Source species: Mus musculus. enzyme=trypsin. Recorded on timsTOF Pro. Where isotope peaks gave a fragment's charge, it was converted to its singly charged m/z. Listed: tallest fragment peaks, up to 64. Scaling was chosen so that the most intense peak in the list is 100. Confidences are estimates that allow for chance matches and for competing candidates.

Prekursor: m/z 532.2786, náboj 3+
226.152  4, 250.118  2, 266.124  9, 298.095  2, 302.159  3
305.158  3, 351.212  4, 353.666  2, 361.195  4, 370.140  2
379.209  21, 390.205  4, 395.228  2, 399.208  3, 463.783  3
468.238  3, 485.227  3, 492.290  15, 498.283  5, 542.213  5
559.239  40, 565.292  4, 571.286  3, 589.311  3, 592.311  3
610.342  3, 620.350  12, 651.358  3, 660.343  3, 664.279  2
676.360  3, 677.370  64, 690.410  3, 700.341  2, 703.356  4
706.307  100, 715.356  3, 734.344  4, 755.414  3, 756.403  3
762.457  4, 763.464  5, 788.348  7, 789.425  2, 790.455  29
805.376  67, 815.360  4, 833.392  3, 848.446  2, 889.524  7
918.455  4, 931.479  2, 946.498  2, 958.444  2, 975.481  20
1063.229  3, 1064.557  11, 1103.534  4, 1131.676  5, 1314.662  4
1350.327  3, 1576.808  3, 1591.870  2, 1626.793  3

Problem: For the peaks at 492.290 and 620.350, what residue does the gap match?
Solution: The match is glutamine (Q): gap 128.060, residue mass 128.059.

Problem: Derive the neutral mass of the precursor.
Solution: The neutral mass is 1593.814 Da, from (m/z − 1.00728) × 3.

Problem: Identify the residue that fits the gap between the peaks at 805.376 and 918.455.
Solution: The gap comes to 113.079. The residue that fits is leucine or isoleucine (L/I), residue mass 113.084.

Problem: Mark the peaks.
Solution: 266.124 = b2, 298.095 = int. C[Carbamidomethyl]H, 351.212 = a3, 361.195 = b3-H2O, 379.209 = b3, 399.208 = y3, 492.290 = b4, 542.213 = y4-NH3, 559.239 = y4, 620.350 = b5, 660.343 = b6-NH3, 677.370 = b6, 706.307 = y5, 762.457 = a7, 788.348 = y6-NH3, 790.455 = b7, 805.376 = y6, 889.524 = b8, 918.455 = y7, 958.444 = y8-NH3, 975.481 = y8, 1103.534 = y9

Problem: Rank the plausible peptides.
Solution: HQILQGIVFC[Carbamidomethyl]HSR - almost certain, 99%

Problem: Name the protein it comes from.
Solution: Cyclin-dependent kinase 1 (Cdk1, P11440), residues 110 to 122 (not unique: other genes encoding it, 1).

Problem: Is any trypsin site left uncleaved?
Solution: No.

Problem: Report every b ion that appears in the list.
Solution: b2, b3, b4, b5, b6, b7 and b8.